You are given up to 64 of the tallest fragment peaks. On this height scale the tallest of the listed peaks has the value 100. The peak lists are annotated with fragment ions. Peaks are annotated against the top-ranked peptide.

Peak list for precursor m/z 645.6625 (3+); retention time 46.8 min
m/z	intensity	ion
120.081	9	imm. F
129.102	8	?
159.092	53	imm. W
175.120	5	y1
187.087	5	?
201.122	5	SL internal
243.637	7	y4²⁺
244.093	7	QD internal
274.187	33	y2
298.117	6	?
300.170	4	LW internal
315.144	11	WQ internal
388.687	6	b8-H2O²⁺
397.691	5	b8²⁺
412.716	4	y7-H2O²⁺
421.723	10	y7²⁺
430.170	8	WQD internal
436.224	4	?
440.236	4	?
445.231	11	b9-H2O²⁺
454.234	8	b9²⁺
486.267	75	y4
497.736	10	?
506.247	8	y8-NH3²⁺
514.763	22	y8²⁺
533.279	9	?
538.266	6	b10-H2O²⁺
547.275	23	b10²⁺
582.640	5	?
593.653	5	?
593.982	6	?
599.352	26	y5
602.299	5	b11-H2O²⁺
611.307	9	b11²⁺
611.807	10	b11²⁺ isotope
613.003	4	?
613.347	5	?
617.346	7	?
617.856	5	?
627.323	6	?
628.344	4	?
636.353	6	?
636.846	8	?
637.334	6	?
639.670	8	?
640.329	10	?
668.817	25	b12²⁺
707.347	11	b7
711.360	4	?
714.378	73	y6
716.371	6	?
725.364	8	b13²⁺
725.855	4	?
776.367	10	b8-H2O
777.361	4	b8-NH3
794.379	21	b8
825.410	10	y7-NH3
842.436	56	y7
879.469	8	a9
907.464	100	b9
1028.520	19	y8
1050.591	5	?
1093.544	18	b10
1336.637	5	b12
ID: SARGSTFSLWQDIPDVR - 0.99
Error: +0.5 ppm
Share of listed intensity explained: 83%
Order taken from the database: S1-F7, P14-D15

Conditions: Sample details: run type: standard. Fragmentation type: HCD. Sample: chemically synthesised peptides.